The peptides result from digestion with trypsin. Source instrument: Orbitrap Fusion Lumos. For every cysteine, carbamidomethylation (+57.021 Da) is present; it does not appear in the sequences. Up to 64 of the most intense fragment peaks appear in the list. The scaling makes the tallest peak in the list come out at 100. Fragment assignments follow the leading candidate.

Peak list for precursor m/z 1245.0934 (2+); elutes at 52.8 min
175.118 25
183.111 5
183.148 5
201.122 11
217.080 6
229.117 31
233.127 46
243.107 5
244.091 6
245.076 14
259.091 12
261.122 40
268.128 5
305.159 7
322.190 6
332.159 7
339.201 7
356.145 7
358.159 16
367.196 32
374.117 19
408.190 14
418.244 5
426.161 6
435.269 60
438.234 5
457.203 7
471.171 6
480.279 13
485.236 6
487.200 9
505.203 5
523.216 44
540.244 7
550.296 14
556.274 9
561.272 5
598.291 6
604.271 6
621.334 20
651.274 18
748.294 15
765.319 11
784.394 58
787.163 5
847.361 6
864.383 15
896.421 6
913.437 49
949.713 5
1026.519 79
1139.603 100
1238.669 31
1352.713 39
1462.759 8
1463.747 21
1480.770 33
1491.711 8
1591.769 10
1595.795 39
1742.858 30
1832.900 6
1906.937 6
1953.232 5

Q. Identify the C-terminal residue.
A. It is arginine (R).

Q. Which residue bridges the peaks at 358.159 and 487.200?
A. Measured gap 129.041 versus residue mass 129.043: a match to glutamate (E).

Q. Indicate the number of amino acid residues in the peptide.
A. Residues: 20.

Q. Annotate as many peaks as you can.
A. 175.118 y1 +R | 322.190 y2 +F | 435.269 y3 +L | 550.296 y4 +D | 621.334 y5 +A | 784.394 y6 +Y | 913.437 y7 +E | 1026.519 y8 +L | 1139.603 y9 +I | 1238.669 y10 +V | 1352.713 y11 +N | 1480.770 y12 +Q | 1595.795 y13 +D | 1742.858 y14 +F | 229.117 b2 +ID | 358.159 b3 +E | 487.200 b4 +E | 305.159 y2-NH3 | 418.244 y3-NH3 | 1462.759 y12-H2O | 1463.747 y12-NH3 | 201.122 a2 | 217.080 int DE-CO | 233.127 int PY-CO | 243.107 int QN | 244.091 int DQ | 245.076 int DE | 259.091 int EE | 261.122 int PY | 356.145 int EEP | 374.117 int DEE | 408.190 int PYF | 426.161 int YFD | 457.203 int DQNV | 471.171 int DEEP | 505.203 int FDQN | 523.216 int PYFD | 651.274 int PYFDQ | 765.319 int PYFDQN

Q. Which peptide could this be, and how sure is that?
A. IDEEPYFDQNVILEYADLFR 99%

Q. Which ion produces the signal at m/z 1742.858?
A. For m/z 1742.858, the assignment is y14: the last 14 residues (FDQNVILEYADLFR), charge 1+.